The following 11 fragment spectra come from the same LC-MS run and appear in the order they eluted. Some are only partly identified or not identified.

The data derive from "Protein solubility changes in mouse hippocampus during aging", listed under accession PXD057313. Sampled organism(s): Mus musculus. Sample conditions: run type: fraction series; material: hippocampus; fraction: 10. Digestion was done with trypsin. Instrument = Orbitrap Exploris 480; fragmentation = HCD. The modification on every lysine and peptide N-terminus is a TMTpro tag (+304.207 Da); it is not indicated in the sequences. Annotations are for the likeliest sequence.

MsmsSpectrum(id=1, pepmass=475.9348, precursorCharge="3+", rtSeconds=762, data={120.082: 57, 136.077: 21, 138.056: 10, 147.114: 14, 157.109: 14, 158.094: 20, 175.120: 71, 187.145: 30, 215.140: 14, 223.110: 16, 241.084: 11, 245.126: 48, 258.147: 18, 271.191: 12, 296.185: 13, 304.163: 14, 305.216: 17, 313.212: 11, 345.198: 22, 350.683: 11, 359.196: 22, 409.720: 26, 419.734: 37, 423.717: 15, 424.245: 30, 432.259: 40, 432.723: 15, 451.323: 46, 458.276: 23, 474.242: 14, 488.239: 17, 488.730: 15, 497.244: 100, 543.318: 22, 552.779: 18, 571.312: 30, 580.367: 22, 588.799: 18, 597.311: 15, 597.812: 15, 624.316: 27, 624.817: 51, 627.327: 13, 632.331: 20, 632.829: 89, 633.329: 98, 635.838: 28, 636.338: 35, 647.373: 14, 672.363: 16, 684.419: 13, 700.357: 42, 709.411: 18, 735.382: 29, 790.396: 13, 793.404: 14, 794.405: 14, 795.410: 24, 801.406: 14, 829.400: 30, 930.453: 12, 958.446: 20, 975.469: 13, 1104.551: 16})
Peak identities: no ion series assigned
Potential peptides: unknown

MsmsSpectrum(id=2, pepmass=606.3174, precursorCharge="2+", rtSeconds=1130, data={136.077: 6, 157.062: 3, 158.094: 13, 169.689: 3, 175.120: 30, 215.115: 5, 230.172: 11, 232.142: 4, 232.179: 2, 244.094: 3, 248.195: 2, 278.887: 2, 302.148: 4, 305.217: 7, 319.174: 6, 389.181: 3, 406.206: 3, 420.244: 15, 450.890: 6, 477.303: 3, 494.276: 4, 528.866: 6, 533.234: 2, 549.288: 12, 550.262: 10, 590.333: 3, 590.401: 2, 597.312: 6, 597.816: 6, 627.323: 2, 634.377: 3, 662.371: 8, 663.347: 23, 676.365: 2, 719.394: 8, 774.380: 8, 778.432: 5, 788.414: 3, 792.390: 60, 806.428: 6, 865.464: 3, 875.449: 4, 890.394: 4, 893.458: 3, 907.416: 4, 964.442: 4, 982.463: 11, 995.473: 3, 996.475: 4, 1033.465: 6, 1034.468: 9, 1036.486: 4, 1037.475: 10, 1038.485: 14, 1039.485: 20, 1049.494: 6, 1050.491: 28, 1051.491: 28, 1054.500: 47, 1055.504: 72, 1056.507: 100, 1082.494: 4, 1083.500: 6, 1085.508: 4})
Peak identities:
792.390: y8+
175.120: y1+
663.347: y7+
420.244: b1+
158.094: y1-NH3+
549.288: b2+
550.262: y6+
662.371: b3+
774.380: y8-H2O+
719.394: b4+
305.217: whole tag
597.816: prec-H2O++ iso1
319.174: y3+
597.312: prec-H2O++
806.428: b5+
215.115: y2-NH3+
778.432: a5+
302.148: y3-NH3+
232.142: y2+
875.449: b6-H2O+
389.181: y4-NH3+
634.377: a3+
893.458: b6+
865.464: a6+
406.206: y4+
788.414: b5-H2O+
533.234: y6-NH3+
Potential peptides: {"DEIGSSSGR": "almost certain, 99%"}
Calculated mass: 1210.6114 Da
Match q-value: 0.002

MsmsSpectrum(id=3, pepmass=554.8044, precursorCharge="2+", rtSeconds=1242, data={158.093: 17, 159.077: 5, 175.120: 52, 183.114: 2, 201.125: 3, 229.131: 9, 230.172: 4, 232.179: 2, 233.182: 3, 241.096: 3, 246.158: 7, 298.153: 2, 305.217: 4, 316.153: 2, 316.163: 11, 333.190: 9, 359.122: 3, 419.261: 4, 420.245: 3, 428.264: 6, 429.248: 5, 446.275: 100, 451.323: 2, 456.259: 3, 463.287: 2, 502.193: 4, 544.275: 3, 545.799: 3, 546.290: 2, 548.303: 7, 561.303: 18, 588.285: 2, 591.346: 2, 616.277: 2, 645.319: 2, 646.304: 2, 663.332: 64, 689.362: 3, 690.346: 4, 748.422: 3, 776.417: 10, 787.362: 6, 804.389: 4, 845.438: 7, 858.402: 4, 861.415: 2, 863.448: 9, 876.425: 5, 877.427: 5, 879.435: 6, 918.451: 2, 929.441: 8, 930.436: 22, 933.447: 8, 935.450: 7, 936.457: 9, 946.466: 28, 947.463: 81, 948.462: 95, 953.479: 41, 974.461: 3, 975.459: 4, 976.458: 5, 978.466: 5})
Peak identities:
446.275: y4+
663.332: b3+
175.120: y1+
561.303: y5+
158.093: y1-NH3+
316.163: y3-NH3+
776.417: b4+
229.131: y2-NH3+
863.448: b5+
333.190: y3+
246.158: y2+
548.303: b2+
845.438: b5-H2O+
428.264: y4-H2O+
429.248: y4-NH3+
159.077: int(SA)
419.261: b1+
305.217: whole tag
690.346: y6+
748.422: a4+
201.125: int(IS)
545.799: prec-H2O++
544.275: y5-NH3+
183.114: int(IS-H2O)
546.290: prec-NH3++
645.319: b3-H2O+
316.153: int(DIS)
646.304: b3-NH3+
Potential peptides: {"NEDISAR": "highly likely, 95%"}
Calculated mass: 1107.5845 Da
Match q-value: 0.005

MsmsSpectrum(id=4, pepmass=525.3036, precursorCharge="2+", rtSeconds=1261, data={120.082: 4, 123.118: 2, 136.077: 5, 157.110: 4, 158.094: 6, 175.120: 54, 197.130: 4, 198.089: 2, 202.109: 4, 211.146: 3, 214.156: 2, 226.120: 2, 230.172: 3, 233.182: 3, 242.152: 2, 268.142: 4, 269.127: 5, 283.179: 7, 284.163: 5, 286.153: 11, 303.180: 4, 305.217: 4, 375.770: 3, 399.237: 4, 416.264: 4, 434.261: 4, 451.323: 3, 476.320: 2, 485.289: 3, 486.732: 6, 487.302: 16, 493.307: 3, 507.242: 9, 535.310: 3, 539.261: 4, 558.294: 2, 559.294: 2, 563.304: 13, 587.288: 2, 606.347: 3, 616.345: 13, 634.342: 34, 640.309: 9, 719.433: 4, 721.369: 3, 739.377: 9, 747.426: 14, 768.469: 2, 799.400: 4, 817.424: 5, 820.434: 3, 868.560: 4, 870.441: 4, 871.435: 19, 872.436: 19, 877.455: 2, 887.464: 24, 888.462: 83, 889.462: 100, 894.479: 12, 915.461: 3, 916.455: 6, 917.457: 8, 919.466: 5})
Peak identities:
175.120: y1+
634.342: b3+
487.302: y5+
747.426: b4+
563.304: b2+
616.345: y6+
286.153: y3-NH3+
158.094: y1-NH3+
434.261: b1+
157.110: y1-H2O+
303.180: y3+
305.217: whole tag
719.433: a4+
399.237: y4-NH3+
416.264: y4+
606.347: a3+
535.310: a2+
242.152: int(LAG)
Potential peptides: {"EEALAGR": "more likely than not, 65%", "something else": "less likely, 35%"}

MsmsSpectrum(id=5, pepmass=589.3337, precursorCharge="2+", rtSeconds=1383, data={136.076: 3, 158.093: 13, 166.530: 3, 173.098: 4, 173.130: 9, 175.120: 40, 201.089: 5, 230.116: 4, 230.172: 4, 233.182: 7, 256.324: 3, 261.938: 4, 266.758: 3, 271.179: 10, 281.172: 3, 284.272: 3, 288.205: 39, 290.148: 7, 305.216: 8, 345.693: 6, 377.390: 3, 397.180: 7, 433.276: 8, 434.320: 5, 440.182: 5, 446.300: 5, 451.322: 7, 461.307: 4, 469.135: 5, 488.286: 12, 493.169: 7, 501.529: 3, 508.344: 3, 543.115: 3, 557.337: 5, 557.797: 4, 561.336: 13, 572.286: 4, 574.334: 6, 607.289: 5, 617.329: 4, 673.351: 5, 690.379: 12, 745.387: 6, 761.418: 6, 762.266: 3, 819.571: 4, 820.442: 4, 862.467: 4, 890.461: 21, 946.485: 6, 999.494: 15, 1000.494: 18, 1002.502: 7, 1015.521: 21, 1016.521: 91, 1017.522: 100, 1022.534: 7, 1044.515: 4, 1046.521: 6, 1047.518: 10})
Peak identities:
175.120: y1+
288.205: y2+
890.461: b5+
158.093: y1-NH3+
561.336: b2+
690.379: b3+
488.286: y4+
271.179: y2-NH3+
305.216: whole tag
433.276: b1+
745.387: y6+
761.418: b4+
673.351: b3-NH3+
862.467: a5+
617.329: y5+
Potential peptides: {"QQEAELR": "highly likely, 85%", "something else": "less likely, 15%"}
Calculated mass: 1176.6423 Da
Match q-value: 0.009

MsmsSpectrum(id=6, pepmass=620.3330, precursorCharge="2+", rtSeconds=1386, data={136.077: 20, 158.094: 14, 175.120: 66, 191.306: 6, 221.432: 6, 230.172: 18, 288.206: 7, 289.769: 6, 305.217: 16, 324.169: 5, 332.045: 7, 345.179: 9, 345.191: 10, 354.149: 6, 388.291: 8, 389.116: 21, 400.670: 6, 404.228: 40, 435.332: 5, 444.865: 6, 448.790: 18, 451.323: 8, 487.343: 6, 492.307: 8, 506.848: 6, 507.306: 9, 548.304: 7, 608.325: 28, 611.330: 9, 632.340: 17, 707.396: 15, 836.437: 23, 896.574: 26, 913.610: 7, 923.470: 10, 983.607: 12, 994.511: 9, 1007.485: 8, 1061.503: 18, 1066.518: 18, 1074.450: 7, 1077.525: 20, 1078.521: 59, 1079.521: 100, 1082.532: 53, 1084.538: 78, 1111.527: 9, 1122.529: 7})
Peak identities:
175.120: y1+
404.228: y4+
608.325: b3+
836.437: b5+
632.340: y6+
305.217: whole tag
707.396: b4+
158.094: y1-NH3+
923.470: b6+
994.511: b7+
611.330: prec-H2O++
Potential peptides: {"SSEVESAAR": "highly likely, 85%", "something else": "less likely, 15%"}
Calculated mass: 1238.6427 Da
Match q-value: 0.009

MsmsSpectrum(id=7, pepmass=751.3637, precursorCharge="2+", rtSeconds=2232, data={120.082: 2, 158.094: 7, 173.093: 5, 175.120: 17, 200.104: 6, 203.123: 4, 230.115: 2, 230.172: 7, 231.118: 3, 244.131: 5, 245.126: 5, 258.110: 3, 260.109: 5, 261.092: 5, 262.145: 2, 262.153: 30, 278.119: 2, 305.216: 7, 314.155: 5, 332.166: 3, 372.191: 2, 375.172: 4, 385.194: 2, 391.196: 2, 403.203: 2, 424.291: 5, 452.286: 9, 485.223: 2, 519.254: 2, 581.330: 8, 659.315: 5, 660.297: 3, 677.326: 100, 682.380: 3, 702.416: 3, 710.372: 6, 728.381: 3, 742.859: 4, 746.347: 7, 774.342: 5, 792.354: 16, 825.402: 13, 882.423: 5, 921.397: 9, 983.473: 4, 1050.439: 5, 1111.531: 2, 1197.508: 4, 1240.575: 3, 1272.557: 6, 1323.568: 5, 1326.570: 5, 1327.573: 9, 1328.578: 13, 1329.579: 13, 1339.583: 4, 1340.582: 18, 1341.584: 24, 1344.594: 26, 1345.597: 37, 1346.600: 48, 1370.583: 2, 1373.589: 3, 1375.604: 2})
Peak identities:
262.153: y2+
175.120: y1+
305.216: whole tag
158.094: y1-NH3+
245.126: y2-NH3+
983.473: b6+
1240.575: b8+
1111.531: b7+
519.254: y4+
391.196: y3+
Potential peptides: {"ADYEAEQESR": "about even, 60%", "something else": "about even, 40%"}

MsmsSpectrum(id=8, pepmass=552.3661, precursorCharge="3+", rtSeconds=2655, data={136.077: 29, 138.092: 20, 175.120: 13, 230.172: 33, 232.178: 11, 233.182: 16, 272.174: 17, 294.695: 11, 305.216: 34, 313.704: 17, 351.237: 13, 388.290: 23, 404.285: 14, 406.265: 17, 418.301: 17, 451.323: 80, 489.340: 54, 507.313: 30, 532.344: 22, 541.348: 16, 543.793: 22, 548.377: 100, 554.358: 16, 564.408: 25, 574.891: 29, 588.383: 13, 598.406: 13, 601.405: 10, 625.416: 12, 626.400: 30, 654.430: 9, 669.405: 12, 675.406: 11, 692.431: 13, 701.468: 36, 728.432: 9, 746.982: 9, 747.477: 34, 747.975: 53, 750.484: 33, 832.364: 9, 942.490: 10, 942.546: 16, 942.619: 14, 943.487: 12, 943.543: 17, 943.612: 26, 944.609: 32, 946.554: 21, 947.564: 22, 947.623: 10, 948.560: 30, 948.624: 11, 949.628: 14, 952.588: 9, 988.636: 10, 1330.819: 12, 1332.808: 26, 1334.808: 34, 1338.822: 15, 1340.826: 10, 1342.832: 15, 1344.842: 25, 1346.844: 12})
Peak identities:
548.377: y2+
451.323: y1+
305.216: whole tag
507.313: b2+
574.891: y5++
406.265: b1+
554.358: b5++
625.416: y6++
675.406: b4+
601.405: int(PAK)
Potential peptides: {"TTPAKPK": "highly likely, 95%"}
Calculated mass: 1654.0599 Da
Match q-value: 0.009

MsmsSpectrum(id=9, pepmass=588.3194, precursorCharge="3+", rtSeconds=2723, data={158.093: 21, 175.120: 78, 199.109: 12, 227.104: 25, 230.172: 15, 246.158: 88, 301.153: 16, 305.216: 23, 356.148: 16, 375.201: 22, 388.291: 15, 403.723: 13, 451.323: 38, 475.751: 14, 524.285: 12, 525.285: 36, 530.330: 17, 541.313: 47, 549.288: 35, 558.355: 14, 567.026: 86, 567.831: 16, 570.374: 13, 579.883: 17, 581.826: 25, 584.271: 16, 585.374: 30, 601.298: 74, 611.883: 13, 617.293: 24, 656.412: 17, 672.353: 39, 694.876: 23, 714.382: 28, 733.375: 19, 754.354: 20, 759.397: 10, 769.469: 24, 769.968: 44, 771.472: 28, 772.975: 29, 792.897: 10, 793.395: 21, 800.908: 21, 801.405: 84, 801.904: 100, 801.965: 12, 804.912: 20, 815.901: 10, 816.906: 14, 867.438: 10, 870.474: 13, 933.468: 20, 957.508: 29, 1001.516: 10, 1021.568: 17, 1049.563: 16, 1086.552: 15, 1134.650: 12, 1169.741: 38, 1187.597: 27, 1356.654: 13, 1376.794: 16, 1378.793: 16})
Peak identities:
246.158: y2+
175.120: y1+
601.298: y5+
672.353: y12++
525.285: b7++
957.508: y9+
714.382: y6+
1187.597: y11+
581.826: b8++
305.216: whole tag
694.876: b10++
375.201: y3+
158.093: y1-NH3+
933.468: b6-NH3+
1021.568: a7+
301.153: y5++
356.148: int(PEE)
1049.563: b7+
584.271: y5-NH3+
1086.552: y10+
475.751: b6++
870.474: y8+
403.723: b4++
759.397: b11++
Potential peptides: {"DRTESGVLPEEAR": "almost certain, 99%"}
Calculated mass: 1761.9182 Da
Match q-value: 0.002

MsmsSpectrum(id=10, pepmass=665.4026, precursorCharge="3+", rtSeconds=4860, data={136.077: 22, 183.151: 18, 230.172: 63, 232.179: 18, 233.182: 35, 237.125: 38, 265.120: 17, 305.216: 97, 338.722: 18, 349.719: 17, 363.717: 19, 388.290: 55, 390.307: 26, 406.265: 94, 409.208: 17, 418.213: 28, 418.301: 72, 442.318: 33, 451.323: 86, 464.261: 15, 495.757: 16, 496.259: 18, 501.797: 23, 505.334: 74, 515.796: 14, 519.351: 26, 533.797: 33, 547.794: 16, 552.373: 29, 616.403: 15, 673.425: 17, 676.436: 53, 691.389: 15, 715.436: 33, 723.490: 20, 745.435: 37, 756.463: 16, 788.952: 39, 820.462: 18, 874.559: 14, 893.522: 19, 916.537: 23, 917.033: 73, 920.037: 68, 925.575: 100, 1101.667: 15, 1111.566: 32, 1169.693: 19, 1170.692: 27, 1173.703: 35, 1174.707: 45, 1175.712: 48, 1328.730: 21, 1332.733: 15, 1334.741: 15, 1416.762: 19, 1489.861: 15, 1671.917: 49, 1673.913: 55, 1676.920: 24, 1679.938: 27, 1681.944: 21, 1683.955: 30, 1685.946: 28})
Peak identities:
305.216: whole tag
451.323: y1+
505.334: b2+
418.301: b1+
788.952: y9++
745.435: y8++
442.318: y2++
1111.566: b8+
390.307: a1+
136.077: imm. Y
1489.861: y8+
Potential peptides: {"LSPSYGSDKK": "less likely, 35%", "something else": "more likely than not, 65%"}

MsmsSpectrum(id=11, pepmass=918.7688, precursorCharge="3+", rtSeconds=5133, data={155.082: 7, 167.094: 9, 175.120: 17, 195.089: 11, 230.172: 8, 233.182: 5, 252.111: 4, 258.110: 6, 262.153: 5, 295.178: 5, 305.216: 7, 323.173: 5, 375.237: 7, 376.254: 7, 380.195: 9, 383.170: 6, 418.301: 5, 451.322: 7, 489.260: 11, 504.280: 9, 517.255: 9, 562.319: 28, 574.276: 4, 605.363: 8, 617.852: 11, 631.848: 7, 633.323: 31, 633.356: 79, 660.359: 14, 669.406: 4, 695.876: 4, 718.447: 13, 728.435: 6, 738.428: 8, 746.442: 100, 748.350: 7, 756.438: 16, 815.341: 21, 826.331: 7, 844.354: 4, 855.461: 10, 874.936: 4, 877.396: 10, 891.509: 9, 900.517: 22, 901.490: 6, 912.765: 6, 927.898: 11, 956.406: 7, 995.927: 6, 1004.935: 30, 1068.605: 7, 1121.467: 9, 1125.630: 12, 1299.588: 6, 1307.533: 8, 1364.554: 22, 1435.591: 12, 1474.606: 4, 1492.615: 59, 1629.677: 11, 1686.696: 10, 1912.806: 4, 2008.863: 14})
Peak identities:
746.442: b5+
633.356: b4+
1492.615: y14+
633.323: y5+
1004.935: y20++
562.319: b3+
1364.554: y12+
900.517: b7+
815.341: y15++
175.120: y1+
2008.863: y20+
660.359: b12++
718.447: a5+
1125.630: b10+
1435.591: y13+
927.898: y18++
1629.677: y15+
195.089: int(GH)
1686.696: y16+
877.396: y7+
380.195: int(PGPAG)
1121.467: y9+
504.280: y4+
167.094: int(GH-CO)
517.255: int(PGPAGH)
605.363: a4+
1307.533: y11+
155.082: int(PG)
748.350: y6+
376.254: b1+
631.848: b11++
305.216: whole tag
375.237: y3+
1068.605: b9+
956.406: y19++
995.927: y20-H2O++
258.110: int(GEA)
912.765: prec-H2O+++
728.435: b5-H2O+
262.153: y2+
323.173: int(PGPA)
874.936: b17++
695.876: b13++
1474.606: y14-H2O+
252.111: int(GHG)
Potential peptides: {"AGEALPGPAGHGAGGEDEEDEELSR": "almost certain, 99%"}
Calculated mass: 2753.2701 Da
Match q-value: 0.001